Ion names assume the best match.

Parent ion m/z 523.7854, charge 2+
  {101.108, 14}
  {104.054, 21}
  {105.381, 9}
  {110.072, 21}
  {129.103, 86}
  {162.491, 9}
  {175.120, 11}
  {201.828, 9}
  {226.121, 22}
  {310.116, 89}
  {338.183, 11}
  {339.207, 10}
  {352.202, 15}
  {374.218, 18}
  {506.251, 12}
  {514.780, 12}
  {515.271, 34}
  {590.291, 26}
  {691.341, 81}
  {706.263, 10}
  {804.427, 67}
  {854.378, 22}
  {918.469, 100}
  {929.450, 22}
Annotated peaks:
* 101.11 = a1
* 175.12 = y1
* 226.12 = b2-NH3
* 339.21 = b3-NH3
* 374.22 = y3
* 514.78 = precursor-H2O(2+)
* 515.27 = precursor-NH3(2+)
* 590.29 = y5
* 691.34 = y6
* 804.43 = y7
* 918.47 = y8
Peptide call: KNITTDQAR (0.99)
Backbone bonds with an ion: 6 of 8 | Protein: Uncharacterized protein (C3Y92_20480, A0A4P6HTY1)

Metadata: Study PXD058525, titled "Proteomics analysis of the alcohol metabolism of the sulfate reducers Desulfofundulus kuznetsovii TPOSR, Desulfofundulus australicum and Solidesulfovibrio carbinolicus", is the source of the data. Experimental condition: material: cells; genotype: wild type; treatment: electron donor: methanol; dose: 20 mM; medium: sulfate basal medium with cobalt and vitamin B12; time: mid-exponential phase. Digestion was done with trypsin. The fragmentation method was HCD, and the measurements were made on Orbitrap Exploris 480.